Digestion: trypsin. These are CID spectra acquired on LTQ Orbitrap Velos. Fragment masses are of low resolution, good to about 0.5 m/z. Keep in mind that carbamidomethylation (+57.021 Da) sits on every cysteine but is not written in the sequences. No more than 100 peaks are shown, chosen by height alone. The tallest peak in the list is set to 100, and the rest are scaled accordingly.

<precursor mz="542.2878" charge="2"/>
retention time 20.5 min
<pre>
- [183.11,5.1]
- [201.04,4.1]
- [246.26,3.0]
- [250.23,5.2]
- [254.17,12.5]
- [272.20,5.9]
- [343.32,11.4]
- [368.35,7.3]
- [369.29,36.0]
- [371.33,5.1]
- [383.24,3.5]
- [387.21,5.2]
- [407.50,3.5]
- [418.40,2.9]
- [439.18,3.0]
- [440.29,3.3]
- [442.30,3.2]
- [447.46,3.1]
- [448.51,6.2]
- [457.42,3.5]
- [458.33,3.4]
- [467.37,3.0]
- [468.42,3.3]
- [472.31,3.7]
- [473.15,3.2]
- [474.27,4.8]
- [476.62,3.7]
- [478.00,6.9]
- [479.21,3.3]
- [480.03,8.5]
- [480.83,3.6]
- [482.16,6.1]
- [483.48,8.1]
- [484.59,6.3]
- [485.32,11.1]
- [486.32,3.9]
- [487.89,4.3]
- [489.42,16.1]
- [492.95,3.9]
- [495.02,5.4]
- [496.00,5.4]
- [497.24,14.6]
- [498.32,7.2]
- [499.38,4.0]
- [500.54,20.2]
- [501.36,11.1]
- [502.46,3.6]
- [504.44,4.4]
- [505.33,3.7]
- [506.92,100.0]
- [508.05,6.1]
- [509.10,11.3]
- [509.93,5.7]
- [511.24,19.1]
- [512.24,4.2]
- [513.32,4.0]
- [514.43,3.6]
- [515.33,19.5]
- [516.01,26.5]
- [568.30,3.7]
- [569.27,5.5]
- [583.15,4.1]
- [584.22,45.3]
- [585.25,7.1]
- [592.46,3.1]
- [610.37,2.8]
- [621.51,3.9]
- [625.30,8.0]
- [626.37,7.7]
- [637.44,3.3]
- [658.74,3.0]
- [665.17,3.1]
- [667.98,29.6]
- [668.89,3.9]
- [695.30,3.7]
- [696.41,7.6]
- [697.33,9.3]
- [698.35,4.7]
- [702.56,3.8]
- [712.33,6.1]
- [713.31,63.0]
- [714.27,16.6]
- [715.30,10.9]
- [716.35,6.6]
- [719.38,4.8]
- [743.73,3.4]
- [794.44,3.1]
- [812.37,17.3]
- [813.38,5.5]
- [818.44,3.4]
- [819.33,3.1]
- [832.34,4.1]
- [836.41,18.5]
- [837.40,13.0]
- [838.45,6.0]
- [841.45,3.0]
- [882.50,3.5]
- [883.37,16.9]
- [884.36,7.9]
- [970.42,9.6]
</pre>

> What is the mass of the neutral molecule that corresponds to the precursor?
In daltons, 1082.561, from (m/z − 1.00728) × 2.

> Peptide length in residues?
It contains 10 residues.

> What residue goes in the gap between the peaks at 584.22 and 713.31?
Observed difference: 129.09. Matching residue: glutamate (E). Residue mass: 129.04.

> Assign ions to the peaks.
b2-H2O = 183.11; b2 = 201.04; b3-H2O or y2-H2O = 254.17; y3 = 369.29; y4 = 497.24; b6-H2O = 569.27; y5 = 584.22; y5 M+1 = 585.25; y6-H2O = 695.30; b7-H2O = 697.33; y6 = 713.31; y6 M+1 = 714.27; y7 or b8 = 812.37; y8 = 883.37; y8 M+1 = 884.36; y9 = 970.42

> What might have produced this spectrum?
ISAVESQPSR[Label:13C(6)15N(4)]
Posterior probability: 99%